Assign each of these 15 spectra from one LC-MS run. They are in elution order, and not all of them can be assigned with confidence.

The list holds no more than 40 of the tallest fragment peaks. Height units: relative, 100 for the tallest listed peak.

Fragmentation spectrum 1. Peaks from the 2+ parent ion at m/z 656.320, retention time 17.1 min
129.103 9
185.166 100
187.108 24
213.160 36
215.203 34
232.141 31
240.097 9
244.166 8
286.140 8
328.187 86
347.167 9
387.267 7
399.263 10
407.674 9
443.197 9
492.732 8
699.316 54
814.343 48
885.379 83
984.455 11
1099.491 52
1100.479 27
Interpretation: LVDVAN(deam)NTHDGR
Probability correct: 0.98
Alternative assignments: none
Calculated monoisotopic mass: 1310.6215 Da
Explained intensity: 81%
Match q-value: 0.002
Fragment assignments: 185.166 (a2), 328.187 (b3), 885.379 (y8), 699.316 (y6), 1099.491 (y10), 814.343 (y7), 213.160 (b2), 232.141 (y2), 984.455 (y9), 443.197 (y8(2+)), 407.674 (y7(2+)), 347.167 (y3), 492.732 (y9(2+)), 286.140 (internal-DVA)

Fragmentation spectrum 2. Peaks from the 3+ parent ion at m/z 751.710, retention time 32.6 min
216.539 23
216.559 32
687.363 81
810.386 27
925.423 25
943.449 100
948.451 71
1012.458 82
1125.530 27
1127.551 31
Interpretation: INSAKDDAAGLAISDSM(ox)TSQIK as its M+1 isotope
Probability correct: 0.60
Alternative assignments: something unlisted - 0.40
Fragment assignments: 943.449 (b10), 1012.458 (y9), 948.451 (y9-CH4SO), 1127.551 (b12), 810.386 (y7), 1125.530 (y10), 925.423 (y8)

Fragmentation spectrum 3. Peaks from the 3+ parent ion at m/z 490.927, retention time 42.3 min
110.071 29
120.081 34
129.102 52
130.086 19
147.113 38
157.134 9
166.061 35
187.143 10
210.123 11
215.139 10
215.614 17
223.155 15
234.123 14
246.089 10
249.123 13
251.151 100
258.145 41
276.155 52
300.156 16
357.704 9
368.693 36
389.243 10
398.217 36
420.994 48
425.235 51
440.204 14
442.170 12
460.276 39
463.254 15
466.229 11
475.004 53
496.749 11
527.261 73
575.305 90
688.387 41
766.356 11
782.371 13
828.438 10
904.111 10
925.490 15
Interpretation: LHFEPGTLDAIEK as its M+1 isotope
Probability correct: 0.99
Alternative assignments: none
Calculated monoisotopic mass: 1468.7562 Da
Explained intensity: 67%
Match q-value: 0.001
Fragment assignments: 251.151 (b2), 575.305 (y5), 527.261 (b4), 129.102 (y1-H2O), 276.155 (y2), 688.387 (y6), 258.145 (y2-H2O), 460.276 (y4), 147.113 (y1), 398.217 (b3), 120.081 (F immonium), 110.071 (H immonium), 130.086 (y1-NH3), 300.156 (internal-LDA), 223.155 (a2), 925.490 (y9-H2O), 463.254 (y9-H2O(2+)), 496.749 (b9-H2O(2+)), 389.243 (y3), 828.438 (y8-H2O), 215.139 (internal-TL), 187.143 (internal-TL-CO)

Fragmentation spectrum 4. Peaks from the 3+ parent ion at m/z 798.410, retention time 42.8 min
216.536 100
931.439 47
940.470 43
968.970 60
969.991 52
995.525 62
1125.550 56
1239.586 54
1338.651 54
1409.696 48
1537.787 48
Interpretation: AGIDVGTQIQAVNGESYTGDRLK as its M+1 isotope
Probability correct: 0.90
Alternative assignments: none
Calculated monoisotopic mass: 2391.2030 Da
Explained intensity: 50%
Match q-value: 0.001
Fragment assignments: 968.970 (y18(2+)), 1125.550 (y10), 1239.586 (y11), 1338.651 (y12), 1409.696 (y13), 940.470 (y17(2+))

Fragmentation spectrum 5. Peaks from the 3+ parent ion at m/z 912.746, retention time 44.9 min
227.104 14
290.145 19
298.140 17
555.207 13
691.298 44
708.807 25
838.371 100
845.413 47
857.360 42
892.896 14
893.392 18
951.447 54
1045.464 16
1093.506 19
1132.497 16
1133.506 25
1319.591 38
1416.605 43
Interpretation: LGADHTLHPDDEDPEAAIFGQTDDR as its M+1 isotope
Probability correct: 0.90
Alternative assignments: none
Calculated monoisotopic mass: 2734.2107 Da
Explained intensity: 81%
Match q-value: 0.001
Fragment assignments: 838.371 (y7), 951.447 (y8), 845.413 (b8), 691.298 (y6), 1416.605 (b13), 857.360 (b16(2+)), 708.807 (b13(2+)), 1093.506 (y10), 290.145 (y2), 893.392 (b17(2+) M+1), 298.140 (b6(2+)), 227.104 (internal-PE), 892.896 (b17(2+))

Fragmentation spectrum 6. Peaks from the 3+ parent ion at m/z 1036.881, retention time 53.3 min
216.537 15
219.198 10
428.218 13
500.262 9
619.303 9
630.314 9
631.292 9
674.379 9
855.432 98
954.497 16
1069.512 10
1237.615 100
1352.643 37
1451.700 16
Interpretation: FKEIGVAGGVGVNNISIVDPADVPQSPSSPR as its M+2 isotope
Probability correct: 0.85
Alternative assignments: something unlisted - 0.15
Calculated monoisotopic mass: 3105.6095 Da
Explained intensity: 88%
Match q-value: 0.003
Fragment assignments: 1237.615 (y12), 855.432 (y8), 1352.643 (y13), 954.497 (y9), 1451.700 (y14), 428.218 (y8(2+)), 1069.512 (y10), 630.314 (y6), 619.303 (y12(2+)), 674.379 (b6)

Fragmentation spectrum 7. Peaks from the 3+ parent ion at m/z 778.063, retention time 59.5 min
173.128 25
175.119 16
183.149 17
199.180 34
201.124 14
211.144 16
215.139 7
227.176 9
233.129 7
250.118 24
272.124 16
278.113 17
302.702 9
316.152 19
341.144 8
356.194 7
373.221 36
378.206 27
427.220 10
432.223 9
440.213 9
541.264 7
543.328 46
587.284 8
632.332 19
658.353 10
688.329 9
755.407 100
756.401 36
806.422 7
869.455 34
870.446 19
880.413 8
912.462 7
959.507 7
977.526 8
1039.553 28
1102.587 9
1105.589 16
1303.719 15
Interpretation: FSVDGVPITDNFGLNPDGLPTR as its M+1 isotope
Probability correct: 0.90
Alternative assignments: none
Calculated monoisotopic mass: 2330.1543 Da
Explained intensity: 58%
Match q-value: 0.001
Fragment assignments: 755.407 (y7), 543.328 (y5), 373.221 (y3), 869.455 (y8), 1039.553 (y10), 378.206 (y7(2+)), 183.149 (internal-PI-CO), 175.119 (y1), 272.124 (internal-VDG), 211.144 (internal-PI), 427.220 (internal-PITD), 658.353 (y6), 432.223 (internal-NFGL), 440.213 (internal-LNPD), 688.329 (internal-PITDNF), 587.284 (b6-H2O), 806.422 (y15-H2O(2+)), 215.139 (internal-IT), 356.194 (y3-NH3), 541.264 (internal-PITDN)

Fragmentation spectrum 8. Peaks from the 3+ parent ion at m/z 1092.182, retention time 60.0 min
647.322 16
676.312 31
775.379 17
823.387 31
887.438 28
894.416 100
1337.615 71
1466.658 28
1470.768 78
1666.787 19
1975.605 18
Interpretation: LSNLC(cam)WIYDSNQISIEGGTDIAFDEDVAK as its M+1 isotope
Probability correct: 0.85
Alternative assignments: something unlisted - 0.15
Calculated monoisotopic mass: 3272.5183 Da
Explained intensity: 71%
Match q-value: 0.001
Fragment assignments: 894.416 (y8), 1337.615 (y13), 676.312 (y6), 823.387 (y7), 887.438 (b7), 1466.658 (y14), 1666.787 (y16)

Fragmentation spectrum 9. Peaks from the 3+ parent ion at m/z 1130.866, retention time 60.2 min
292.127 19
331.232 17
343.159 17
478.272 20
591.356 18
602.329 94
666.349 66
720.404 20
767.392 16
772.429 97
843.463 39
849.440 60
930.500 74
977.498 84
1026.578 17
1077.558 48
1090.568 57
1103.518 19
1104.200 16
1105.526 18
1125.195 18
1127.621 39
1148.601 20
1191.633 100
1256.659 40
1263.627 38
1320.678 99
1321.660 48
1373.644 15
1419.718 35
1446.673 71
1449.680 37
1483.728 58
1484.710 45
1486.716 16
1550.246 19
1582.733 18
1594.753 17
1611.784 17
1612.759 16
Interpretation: YQLLTEDELLDAQDEYGEDAFSAGIGAEAVR as its M+2 isotope
Probability correct: 0.90
Alternative assignments: none
Calculated monoisotopic mass: 3387.5630 Da
Explained intensity: 33%
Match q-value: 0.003
Fragment assignments: 772.429 (y8), 602.329 (y6), 930.500 (y10), 1077.558 (y11), 843.463 (y9), 1263.627 (y13), 1449.680 (y15), 1148.601 (y12), 292.127 (b2), 1105.526 (b9), 1594.753 (y16-H2O), 1612.759 (y16)

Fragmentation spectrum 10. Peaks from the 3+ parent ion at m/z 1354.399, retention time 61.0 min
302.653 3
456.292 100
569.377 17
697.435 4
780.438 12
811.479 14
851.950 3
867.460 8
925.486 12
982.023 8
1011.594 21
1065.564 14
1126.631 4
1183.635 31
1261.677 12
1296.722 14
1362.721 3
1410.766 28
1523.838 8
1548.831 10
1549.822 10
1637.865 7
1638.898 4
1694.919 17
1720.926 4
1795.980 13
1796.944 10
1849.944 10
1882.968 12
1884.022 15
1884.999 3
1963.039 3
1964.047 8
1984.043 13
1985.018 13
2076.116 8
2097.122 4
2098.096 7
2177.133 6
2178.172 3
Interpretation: LARPNLDSPTPVTSVTAELLTSTGNLNLGDSLNQLPALR as its M+2 isotope
Probability correct: 0.95
Alternative assignments: none
Calculated monoisotopic mass: 4058.1648 Da
Explained intensity: 87%
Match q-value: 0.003
Fragment assignments: 456.292 (y4), 1183.635 (y11), 1410.766 (y13), 1011.594 (y9), 1694.919 (y16), 569.377 (y5), 811.479 (y7), 1296.722 (y12), 1065.564 (b10), 1795.980 (y17), 1984.043 (y19), 925.486 (b18(2+)), 780.438 (b7), 1882.968 (y18), 1261.677 (b12), 1549.822 (b15 M+1), 1849.944 (b18), 1548.831 (b15), 982.023 (b19(2+)), 1523.838 (y14), 2076.116 (b20), 1964.047 (b19 M+1), 867.460 (b8), 1637.865 (y15), 697.435 (y6), 2097.122 (y20), 1720.926 (b17), 1126.631 (y10), 851.950 (b17-H2O(2+)), 1362.721 (b13), 1963.039 (b19)

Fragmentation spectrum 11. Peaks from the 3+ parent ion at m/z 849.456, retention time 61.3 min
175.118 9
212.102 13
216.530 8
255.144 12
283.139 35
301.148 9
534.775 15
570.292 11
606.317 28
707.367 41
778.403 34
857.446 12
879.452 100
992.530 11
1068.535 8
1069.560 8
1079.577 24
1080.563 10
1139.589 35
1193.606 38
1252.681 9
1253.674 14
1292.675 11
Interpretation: GGPAPIFASQAAAIVNSITATGTATTR as its M+2 isotope
Probability correct: 0.99
Alternative assignments: none
Calculated monoisotopic mass: 2543.3344 Da
Explained intensity: 87%
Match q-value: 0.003
Fragment assignments: 879.452 (y9), 707.367 (y7), 1193.606 (y12), 1139.589 (b13), 283.139 (b4), 778.403 (y8), 606.317 (y6), 1079.577 (y11), 1253.674 (b14 M+1), 212.102 (b3), 255.144 (a4), 992.530 (y10), 1292.675 (y13), 1252.681 (b14), 175.118 (y1), 301.148 (internal-VNS), 1068.535 (b12)

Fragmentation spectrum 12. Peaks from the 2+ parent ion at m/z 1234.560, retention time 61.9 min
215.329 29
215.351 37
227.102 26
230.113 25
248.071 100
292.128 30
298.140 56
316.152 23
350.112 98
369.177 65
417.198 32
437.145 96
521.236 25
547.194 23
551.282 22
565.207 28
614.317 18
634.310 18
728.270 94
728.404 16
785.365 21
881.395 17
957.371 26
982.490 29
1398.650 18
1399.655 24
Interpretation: SDITPEAASILDNAITQYQSC(cam)GN
Probability correct: 0.90
Alternative assignments: none
Calculated monoisotopic mass: 2467.1173 Da
Explained intensity: 81%
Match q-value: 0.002
Fragment assignments: 248.071 (internal-SC(cam)), 350.112 (y3), 437.145 (y4), 728.270 (y6), 369.177 (internal-PEAA), 298.140 (b3-H2O), 417.198 (b4), 292.128 (internal-QY), 565.207 (y5), 957.371 (y8), 227.102 (internal-PE), 521.236 (internal-TQYQ), 230.113 (internal-TQ), 1399.655 (b14 M+1), 547.194 (y5-H2O), 316.152 (b3), 785.365 (b8), 1398.650 (b14)

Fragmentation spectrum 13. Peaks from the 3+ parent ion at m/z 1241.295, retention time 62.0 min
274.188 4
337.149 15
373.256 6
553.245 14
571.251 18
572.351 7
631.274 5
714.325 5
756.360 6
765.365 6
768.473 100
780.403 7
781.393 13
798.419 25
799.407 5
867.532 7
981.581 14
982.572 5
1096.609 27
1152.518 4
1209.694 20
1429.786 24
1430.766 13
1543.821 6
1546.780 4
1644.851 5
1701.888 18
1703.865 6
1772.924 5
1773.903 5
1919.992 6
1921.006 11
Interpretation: QPQFSPLPFEEQTASIFAGTNGYIDNVPVAQVVR as its M+2 isotope
Probability correct: 0.85
Alternative assignments: something unlisted - 0.15
Calculated monoisotopic mass: 3718.8631 Da
Explained intensity: 81%
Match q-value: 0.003
Fragment assignments: 768.473 (y7), 1096.609 (y10), 798.419 (b7), 1429.786 (y13), 1209.694 (y11), 1701.888 (y16), 571.251 (b5-NH3), 337.149 (b3-NH3), 981.581 (y9), 781.393 (b7-NH3), 1921.006 (y18 M+1), 867.532 (y8), 780.403 (b7-H2O), 572.351 (y5), 1919.992 (y18), 373.256 (y3), 1543.821 (y14), 1772.924 (y17), 631.274 (internal-PFEEQ), 274.188 (y2)

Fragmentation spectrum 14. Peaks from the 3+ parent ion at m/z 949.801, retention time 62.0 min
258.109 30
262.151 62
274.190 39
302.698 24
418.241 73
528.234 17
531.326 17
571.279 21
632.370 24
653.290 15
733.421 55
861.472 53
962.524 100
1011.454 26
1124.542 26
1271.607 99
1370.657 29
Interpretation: AGEIAEVGEFFSFGTNDLTQTTLGVSR as its M+1 isotope
Probability correct: 0.90
Alternative assignments: none
Calculated monoisotopic mass: 2845.3770 Da
Explained intensity: 61%
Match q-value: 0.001
Fragment assignments: 962.524 (y9), 418.241 (y4), 262.151 (y2), 733.421 (y7), 861.472 (y8), 258.109 (b3), 632.370 (y6), 571.279 (b6), 531.326 (y5)

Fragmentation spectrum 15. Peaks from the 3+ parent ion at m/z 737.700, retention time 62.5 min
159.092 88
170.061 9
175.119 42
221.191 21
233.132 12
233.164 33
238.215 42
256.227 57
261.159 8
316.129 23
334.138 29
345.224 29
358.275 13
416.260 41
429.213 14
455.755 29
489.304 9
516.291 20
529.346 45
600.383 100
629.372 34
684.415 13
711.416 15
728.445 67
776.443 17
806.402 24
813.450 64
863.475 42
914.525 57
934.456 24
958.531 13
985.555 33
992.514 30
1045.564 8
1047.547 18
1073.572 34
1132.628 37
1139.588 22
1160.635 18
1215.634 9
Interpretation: ADFLNDSDTVFAWQALAGIR as its M+1 isotope
Probability correct: 0.95
Alternative assignments: none
Calculated monoisotopic mass: 2209.0804 Da
Explained intensity: 53%
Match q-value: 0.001
Fragment assignments: 600.383 (y6), 159.092 (W immonium), 728.445 (y7), 914.525 (y8), 529.346 (y5), 175.119 (y1), 416.260 (y4), 1132.628 (y10), 233.164 (internal-FL-CO), 985.555 (y9), 345.224 (y3), 334.138 (b3), 316.129 (b3-H2O), 711.416 (y7-NH3), 429.213 (b4-H2O), 261.159 (internal-FL)

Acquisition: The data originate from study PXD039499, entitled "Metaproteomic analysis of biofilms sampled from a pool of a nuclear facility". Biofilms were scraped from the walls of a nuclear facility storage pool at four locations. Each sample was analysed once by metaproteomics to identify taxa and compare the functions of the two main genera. enzyme=trypsin. The instrument used was Q Exactive HF.